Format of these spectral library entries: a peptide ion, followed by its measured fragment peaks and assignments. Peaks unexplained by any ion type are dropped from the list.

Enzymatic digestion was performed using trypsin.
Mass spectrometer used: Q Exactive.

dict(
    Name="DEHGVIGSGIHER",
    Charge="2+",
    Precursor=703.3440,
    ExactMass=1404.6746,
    mz=[110.070, 175.119, 195.087, 249.096, 267.107, 294.156, 364.124, 382.135, 439.155, 538.225, 581.306, 755.378, 851.437, 868.459, 967.529, 1024.553],
    RelativeIntensity=[99, 10, 24, 5, 8, 5, 20, 24, 52, 16, 13, 79, 14, 75, 21, 100],
    ann=["imm(H)", "y1", "HG internal", "EH-H2O internal", "EH internal", "HGV internal", "b3-H2O", "b3", "b4", "b5", "y11²⁺", "y7", "y8-NH3", "y8", "y9", "y10"]
)
Chance of being right: 99%

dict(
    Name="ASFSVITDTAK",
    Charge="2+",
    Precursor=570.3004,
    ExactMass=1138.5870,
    mz=[120.081, 129.102, 130.086, 147.112, 159.076, 159.112, 187.107, 187.144, 200.138, 207.112, 215.138, 217.080, 217.098, 218.150, 235.105, 288.133, 300.117, 316.164, 318.130, 319.197, 375.164, 434.221, 535.271, 648.355, 747.422, 834.446],
    RelativeIntensity=[100, 14, 7, 14, 8, 3, 4, 2, 2, 22, 4, 3, 3, 7, 7, 5, 2, 4, 3, 10, 7, 5, 16, 22, 10, 19],
    ann=["imm(F)", "y1-H2O", "y1-NH3", "y1", "b2", "SV-CO internal", "SV internal", "IT-CO internal", "y2-H2O", "SF-CO internal", "IT internal", "TD internal", "SF-H2O internal", "y2", "SF internal", "b3-H2O", "TDT-H2O internal", "y6-NH3²⁺", "TDT internal", "y3", "b4-H2O", "y4", "y5", "y6", "y7", "y8"]
)
Chance of being right: 99%